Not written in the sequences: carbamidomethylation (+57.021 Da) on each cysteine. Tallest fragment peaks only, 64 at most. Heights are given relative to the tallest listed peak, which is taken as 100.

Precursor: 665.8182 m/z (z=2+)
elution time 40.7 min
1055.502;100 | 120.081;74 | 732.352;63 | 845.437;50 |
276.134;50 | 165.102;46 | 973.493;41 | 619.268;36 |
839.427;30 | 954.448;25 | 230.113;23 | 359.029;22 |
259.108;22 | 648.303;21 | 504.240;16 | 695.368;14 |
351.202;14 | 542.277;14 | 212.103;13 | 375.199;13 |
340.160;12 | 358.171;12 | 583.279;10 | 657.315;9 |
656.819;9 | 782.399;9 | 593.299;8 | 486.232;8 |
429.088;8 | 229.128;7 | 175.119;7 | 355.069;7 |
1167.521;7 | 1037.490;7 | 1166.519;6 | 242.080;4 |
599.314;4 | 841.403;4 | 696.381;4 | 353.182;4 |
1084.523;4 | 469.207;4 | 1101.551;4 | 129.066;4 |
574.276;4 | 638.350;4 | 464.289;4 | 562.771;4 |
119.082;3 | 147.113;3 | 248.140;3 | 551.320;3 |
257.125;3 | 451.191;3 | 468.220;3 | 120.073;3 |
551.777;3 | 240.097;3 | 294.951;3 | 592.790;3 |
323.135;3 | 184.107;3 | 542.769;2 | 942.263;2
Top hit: FQTDGSGSSLGFK
Estimated confidence: confident, 99%
Elemental formula: C58H87N15O21 | Precursor mass error: +1.3 ppm | Matched intensity: 49% | Cleavages seen: 10 of 12 | Protein match: CUB and sushi domain-containing protein 2 (CSMD2, Q7Z408) | Location: 498-510 | Species: Homo sapiens | Residues whose order the peaks leave open: F1-Q2, G11-F12
Peaks accounted for: y1 = 147.113 | y3 = 351.202 | y4 = 464.289 | y5 = 551.320 | y6 = 638.350 | y7 = 695.368 | y8 = 782.399 | y9 = 839.427 | y10 = 954.448 | y11 = 1055.502 | b2 = 276.134 | y10-NH3++ = 469.207 | y11-H2O = 1037.490 | y12-H2O++ = 583.279 | b2-NH3 = 259.108 | b12-H2O = 1166.519 | a2 = 248.140 | precursor-H2O++ = 656.819 | precursor-NH3++ = 657.315 | internal-QT-H2O = 212.103 | internal-QT = 230.113 | immonium F = 120.081 | b12-H2O isotope = 1167.521

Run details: Taxonomy: Homo sapiens. Spectra were acquired by HCD fragmentation.